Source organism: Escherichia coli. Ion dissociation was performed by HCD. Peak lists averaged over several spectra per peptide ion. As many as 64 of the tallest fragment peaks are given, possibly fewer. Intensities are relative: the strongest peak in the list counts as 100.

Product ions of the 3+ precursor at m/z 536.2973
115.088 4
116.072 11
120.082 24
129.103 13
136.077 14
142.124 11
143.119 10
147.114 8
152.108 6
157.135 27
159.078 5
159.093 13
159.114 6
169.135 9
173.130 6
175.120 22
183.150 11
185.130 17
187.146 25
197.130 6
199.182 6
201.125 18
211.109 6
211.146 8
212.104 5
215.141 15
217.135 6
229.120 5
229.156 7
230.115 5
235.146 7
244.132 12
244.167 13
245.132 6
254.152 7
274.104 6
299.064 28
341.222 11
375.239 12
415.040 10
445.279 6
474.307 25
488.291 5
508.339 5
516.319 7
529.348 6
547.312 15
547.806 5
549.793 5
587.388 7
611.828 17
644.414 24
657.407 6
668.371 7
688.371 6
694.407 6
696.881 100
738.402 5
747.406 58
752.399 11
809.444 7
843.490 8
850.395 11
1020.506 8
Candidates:
- LTGLEGEQLGIVSLR + a sodium ion in place of a proton (+21.982 Da) (site open) 99%
From protein: Translation initiation factor IF-3 (infC, P0A707); Residues: 26-40; Taxon: Escherichia coli
Peak identities: y(1) = 175.120; y(3) = 375.239; y(4) = 474.307; y(5) = 587.388; y(6) = 644.414; y(10)^2 = 547.312; y(11)^2 = 611.828; y(12)^2 = 668.371; y(13)^2 = 696.881; y(14)^2 = 747.406; b(2) = 215.141; b(8) = 850.395; b(10) = 1020.506; y(13)-17^2 = 688.371; y(14)-18^2 = 738.402; b(2)-18 = 197.130; b(3)-18 = 254.152; a(2) = 187.146; a(3) = 244.167; TG internal = 159.078; SL-28 internal = 173.130; SL internal = 201.125; y(10)^2 M+1 = 547.806